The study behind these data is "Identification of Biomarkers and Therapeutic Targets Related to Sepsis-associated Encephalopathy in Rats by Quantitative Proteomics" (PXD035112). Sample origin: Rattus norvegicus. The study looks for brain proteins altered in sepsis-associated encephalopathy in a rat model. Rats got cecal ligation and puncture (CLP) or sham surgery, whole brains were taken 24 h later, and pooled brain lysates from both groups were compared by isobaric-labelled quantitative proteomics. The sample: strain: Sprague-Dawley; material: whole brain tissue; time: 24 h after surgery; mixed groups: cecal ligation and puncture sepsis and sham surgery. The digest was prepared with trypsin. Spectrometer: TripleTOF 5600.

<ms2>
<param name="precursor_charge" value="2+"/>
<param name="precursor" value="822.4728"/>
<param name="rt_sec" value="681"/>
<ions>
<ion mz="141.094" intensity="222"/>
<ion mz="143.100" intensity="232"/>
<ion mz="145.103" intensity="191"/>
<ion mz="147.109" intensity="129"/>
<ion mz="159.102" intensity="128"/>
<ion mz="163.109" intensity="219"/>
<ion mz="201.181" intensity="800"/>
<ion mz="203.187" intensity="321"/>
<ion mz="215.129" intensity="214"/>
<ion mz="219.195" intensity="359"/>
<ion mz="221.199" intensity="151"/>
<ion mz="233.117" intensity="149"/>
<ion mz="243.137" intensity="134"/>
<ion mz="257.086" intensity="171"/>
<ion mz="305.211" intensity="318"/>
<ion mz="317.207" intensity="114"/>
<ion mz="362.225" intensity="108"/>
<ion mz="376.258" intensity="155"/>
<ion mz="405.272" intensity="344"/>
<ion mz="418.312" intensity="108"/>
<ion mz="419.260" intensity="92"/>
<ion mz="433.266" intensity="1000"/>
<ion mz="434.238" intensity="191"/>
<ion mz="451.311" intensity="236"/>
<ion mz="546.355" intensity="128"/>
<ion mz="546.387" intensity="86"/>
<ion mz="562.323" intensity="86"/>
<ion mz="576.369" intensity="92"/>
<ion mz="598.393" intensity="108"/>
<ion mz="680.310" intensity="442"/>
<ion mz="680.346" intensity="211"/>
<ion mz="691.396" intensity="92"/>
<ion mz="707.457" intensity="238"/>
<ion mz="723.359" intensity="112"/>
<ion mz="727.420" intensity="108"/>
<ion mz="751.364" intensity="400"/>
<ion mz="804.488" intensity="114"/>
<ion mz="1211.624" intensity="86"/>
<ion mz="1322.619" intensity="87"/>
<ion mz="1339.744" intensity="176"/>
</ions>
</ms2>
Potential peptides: {"[+304.2054]-QINQEEFK[+304.2054]": "very high"}
Modified residues: an iTRAQ 8-plex tag on the N-terminus and an iTRAQ 8-plex tag on K8
Matched intensity: 27%
Cleavages seen: 5 of 7
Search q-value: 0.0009
Organism: Rattus norvegicus
Precursor neutral mass: 1642.931 Da
Residues whose order the peaks leave open: N3-E5
Explained peaks: 451.31 y1 +K[+304.2054] | 598.39 y2 +F | 727.42 y3 +E | 1211.62 y7 | 433.27 b1 +[+304.2054]-Q | 546.36 b2 +I | 405.27 a1 | 305.21 cleaved tag